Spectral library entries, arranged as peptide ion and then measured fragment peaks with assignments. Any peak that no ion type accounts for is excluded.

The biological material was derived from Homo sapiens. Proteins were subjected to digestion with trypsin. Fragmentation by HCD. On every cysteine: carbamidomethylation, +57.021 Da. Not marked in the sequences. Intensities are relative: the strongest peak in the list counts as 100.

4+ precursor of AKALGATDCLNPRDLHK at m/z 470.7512
110.0716 <40.62> [imm. H]
129.0659 <6.71> [GA internal]
129.1024 <100.00> [y1-H2O]
130.0864 <14.60> [y1-NH3]
133.0431 <11.87> [imm. C(cam)]
147.1129 <28.39> [y1]
157.1336 <26.98> [AL-CO internal]
183.1127 <5.90> [b2-NH3]
185.1287 <10.21> [AL internal]
189.0869 <4.79> [TD-CO internal]
200.1393 <16.21> [b2]
217.0822 <5.03> [TD internal]
228.1343 <5.81> [LN internal]
242.1501 <7.28> [ALG internal]
251.1502 <10.63> [LH internal]
266.1617 <7.89> [y2-H2O]
271.1756 <5.41> [b3]
276.0646 <9.68> [DC internal]
313.1876 <8.36> [ALGA internal]
383.2223 <8.56> [y6++]
384.2614 <5.85> [b4]
397.2558 <14.34> [y3]
431.2371 <5.16> [y7-H2O++]
440.2446 <15.03> [y7++]
441.2820 <22.60> [b5]
466.2483 <13.98> [precursor-H2O++++]
466.4981 <9.50> [precursor-NH3++++]
487.7808 <6.47> [y8-H2O++]
496.7862 <29.83> [y8++]
512.3209 <24.95> [b6]
567.7959 <15.92> [y9-H2O++]
576.8013 <53.37> [y9++]
625.3098 <16.05> [y10-H2O++]
634.3141 <54.10> [y10++]
684.8378 <16.69> [y11++]
739.8617 <25.54> [y13-H2O++]
765.4373 <17.25> [y6]
879.4785 <9.87> [y7]
Match confidence: secure

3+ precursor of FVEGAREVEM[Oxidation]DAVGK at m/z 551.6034
102.0554 <1.72> [imm. E]
120.0809 <100.00> [imm. F]
129.1022 <10.60> [y1-H2O]
130.0862 <4.10> [y1-NH3]
147.1127 <8.08> [y1]
186.1236 <6.62> [y2-H2O]
187.1077 <1.41> [y2-NH3]
201.1228 <1.46> [VE-CO internal]
204.1341 <31.27> [y2]
219.1490 <80.86> [a2]
229.1180 <1.59> [VE internal]
247.1439 <18.02> [b2]
263.0693 <1.48> [M[Oxidation]D internal]
303.2025 <8.11> [y3]
374.2394 <7.40> [y4]
489.2662 <1.48> [y5]
572.3038 <1.21> [y6-CH4SO]
607.3118 <8.94> [y12-CH4SO++]
610.8022 <1.03> [y11++]
636.3045 <1.88> [y6]
639.3109 <15.71> [y12++]
671.8330 <35.35> [y13-CH4SO++]
694.8269 <7.04> [y13-H2O++]
703.8322 <57.03> [y13++]
721.3671 <7.89> [y14-CH4SO++]
753.3648 <14.20> [y14++]
765.3463 <1.22> [y7]
Match confidence: secure

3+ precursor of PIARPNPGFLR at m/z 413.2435
112.0872 <1.38> [imm. R-NH3]
120.0810 <4.79> [imm. F]
155.0816 <1.11> [PG internal]
157.1335 <1.32> [IA-CO internal]
158.0924 <2.19> [y1-NH3]
175.1190 <12.92> [y1]
183.1492 <36.06> [a2]
185.1284 <1.33> [IA internal]
211.1436 <4.70> [b2]
212.1025 <3.74> [PN internal]
219.6449 <1.88> [b4++]
228.1462 <3.56> [AR internal]
271.1764 <2.29> [y2-NH3]
288.2028 <1.94> [y2]
295.1763 <5.16> [y5++]
302.1501 <1.30> [PGF internal]
325.1924 <2.25> [b6++]
341.2294 <4.13> [IAR internal]
400.7240 <2.79> [y7++]
402.2293 <2.26> [b8++]
407.5690 <1.64> [precursor-NH3+++]
421.2538 <1.36> [b4-NH3]
435.2714 <3.89> [y3]
438.2835 <1.82> [b4]
439.2404 <2.62> [ARPN internal]
470.2638 <1.97> [y8-NH3++]
478.7743 <2.19> [y8++]
492.2934 <7.82> [y4]
505.7829 <3.24> [y9-NH3++]
514.2938 <100.00> [y9++]
562.3232 <4.53> [y10-NH3++]
570.8358 <95.90> [y10++]
589.3455 <13.94> [y5]
621.3871 <1.07> [a6]
649.3779 <6.87> [b6]
703.3883 <1.34> [y6]
783.4210 <1.15> [y7-NH3]
800.4406 <19.45> [y7]
1010.5500 <1.52> [y9-NH3]
Match confidence: secure